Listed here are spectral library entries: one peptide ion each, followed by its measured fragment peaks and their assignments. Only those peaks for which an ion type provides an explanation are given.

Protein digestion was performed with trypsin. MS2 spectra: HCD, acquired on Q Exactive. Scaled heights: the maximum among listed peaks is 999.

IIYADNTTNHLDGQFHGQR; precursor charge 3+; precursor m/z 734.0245
<peaks>
199.180: 999 <a2>
227.175: 368 <b2>
303.177: 180 <y2>
497.257: 137 <y4>
728.334: 122 <precursor-NH3^3>
812.876: 210 <y14^2>
829.409: 295 <y7>
897.389: 162 <y16-NH3^2>
905.916: 191 <y16^2>
906.415: 264 <y16^2 isotope>
944.435: 238 <y8>
978.940: 357 <y17-NH3^2>
987.443: 754 <y17^2>
1057.521: 181 <y9>
1194.569: 119 <y10>
1195.575: 132 <y10 isotope>
</peaks>
Conf.: near certain, 99%